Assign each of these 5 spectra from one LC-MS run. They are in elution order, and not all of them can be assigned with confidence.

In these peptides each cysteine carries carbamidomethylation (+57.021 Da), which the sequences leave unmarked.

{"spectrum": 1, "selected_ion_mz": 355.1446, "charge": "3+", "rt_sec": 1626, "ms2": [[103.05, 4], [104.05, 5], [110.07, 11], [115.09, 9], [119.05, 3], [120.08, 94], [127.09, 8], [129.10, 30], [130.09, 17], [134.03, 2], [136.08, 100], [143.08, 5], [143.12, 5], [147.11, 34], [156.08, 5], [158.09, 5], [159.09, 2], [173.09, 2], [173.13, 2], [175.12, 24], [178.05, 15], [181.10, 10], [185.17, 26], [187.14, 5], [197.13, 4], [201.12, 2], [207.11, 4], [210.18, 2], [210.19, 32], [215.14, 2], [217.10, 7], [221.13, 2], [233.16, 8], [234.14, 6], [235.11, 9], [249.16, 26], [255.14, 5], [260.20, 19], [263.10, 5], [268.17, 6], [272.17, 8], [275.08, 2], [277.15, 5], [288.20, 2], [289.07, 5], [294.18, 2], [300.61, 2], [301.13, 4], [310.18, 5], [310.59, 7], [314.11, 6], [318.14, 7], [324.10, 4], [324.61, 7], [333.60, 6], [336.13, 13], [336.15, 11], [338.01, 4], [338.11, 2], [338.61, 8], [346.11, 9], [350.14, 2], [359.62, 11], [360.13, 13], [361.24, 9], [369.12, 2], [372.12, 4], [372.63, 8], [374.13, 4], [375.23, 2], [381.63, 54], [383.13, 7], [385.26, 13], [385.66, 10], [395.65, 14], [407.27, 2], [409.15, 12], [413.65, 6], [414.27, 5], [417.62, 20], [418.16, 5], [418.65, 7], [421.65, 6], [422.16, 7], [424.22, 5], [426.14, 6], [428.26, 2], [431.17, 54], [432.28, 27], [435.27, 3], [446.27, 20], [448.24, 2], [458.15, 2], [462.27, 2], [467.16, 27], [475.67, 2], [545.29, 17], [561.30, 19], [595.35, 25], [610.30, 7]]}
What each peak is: no ion series assigned
Best match: no confident match

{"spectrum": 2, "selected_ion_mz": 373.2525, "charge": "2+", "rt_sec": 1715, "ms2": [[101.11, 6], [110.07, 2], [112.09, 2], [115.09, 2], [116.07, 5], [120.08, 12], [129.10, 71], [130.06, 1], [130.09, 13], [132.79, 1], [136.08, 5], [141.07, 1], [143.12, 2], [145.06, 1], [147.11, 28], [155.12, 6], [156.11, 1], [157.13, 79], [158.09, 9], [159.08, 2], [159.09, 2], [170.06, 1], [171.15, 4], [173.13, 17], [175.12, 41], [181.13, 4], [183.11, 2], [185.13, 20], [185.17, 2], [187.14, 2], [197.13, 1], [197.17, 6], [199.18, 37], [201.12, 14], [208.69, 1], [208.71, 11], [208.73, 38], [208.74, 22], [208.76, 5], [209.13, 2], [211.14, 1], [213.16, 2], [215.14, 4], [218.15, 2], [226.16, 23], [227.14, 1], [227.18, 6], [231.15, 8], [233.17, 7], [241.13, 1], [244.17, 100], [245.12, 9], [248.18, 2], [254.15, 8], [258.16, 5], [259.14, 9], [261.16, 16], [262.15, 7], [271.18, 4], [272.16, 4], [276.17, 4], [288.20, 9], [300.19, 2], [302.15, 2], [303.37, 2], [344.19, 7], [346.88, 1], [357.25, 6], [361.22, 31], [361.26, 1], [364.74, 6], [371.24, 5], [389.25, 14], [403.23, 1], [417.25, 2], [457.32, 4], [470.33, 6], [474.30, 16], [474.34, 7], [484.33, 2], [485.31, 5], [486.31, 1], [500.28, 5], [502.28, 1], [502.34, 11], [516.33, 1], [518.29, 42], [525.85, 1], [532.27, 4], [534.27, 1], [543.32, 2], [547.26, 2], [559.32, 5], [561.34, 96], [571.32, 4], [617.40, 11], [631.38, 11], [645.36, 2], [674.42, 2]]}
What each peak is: no ion series assigned
Best match: no confident match

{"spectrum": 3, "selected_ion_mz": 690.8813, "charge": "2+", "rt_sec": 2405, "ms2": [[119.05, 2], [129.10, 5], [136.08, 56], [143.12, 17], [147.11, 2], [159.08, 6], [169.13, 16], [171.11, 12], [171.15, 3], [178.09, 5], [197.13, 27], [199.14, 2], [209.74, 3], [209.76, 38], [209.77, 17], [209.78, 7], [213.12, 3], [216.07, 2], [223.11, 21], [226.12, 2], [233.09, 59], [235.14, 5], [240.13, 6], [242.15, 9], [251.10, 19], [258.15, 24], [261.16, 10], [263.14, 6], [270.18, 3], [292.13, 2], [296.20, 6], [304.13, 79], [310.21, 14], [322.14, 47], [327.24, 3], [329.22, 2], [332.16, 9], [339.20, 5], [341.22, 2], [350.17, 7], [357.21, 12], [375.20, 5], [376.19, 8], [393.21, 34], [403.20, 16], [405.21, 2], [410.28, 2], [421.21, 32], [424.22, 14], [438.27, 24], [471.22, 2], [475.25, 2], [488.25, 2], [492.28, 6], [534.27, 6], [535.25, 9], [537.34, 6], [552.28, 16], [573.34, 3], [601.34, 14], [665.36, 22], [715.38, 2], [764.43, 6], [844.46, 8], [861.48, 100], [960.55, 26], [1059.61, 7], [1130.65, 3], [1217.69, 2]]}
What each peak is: no ion series assigned
Best match: not identified

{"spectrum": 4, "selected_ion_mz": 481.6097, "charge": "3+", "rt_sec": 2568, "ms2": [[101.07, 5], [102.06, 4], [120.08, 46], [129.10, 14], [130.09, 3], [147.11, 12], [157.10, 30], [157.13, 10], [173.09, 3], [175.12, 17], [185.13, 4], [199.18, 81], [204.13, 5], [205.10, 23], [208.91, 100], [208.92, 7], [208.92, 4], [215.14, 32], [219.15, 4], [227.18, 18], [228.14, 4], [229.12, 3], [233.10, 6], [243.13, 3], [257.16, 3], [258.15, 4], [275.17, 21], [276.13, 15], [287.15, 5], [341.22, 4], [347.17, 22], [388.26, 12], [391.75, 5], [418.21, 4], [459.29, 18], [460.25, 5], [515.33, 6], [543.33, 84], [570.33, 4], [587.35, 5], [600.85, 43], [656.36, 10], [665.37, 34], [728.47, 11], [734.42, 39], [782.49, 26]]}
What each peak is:
y1 +R 175.12
y5 515.33
y8 +PGL 782.49
y8^2 391.75
y10^2 +FR 543.33
y11^2 +D 600.85
y12^2 +E 665.37
b2 +LE 243.13
y12-H2O^2 656.36
a2 215.14
internal GLG 228.14
internal GLGI 341.22
immonium E 102.06
immonium F 120.08
Best match: LEDFRPGLGIGIR [probable, 90%]
Bonds covered: 6 of 12 | Order taken from the database: F4-R5, P6-L8, G9-I12

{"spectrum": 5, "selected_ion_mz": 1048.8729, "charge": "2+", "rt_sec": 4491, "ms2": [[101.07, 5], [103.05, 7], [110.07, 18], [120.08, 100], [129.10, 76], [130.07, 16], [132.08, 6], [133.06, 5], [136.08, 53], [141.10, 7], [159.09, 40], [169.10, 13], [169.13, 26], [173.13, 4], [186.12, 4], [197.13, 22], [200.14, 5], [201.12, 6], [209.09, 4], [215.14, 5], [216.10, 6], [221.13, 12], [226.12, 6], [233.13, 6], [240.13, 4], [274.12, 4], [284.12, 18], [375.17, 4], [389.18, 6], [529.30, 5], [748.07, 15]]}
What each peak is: no ion series assigned
Best match: none found

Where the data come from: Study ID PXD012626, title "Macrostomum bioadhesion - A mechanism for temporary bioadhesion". The biological source of the sample is Macrostomum lignano. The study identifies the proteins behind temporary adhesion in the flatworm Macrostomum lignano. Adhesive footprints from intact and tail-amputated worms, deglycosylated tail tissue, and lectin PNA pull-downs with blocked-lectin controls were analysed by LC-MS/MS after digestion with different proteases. Sample conditions: strain: DV1; material: tail tissue; extract: deglycosylated. Cleaved with trypsin. The measurements used Q Exactive as the mass spectrometer and HCD for fragmentation.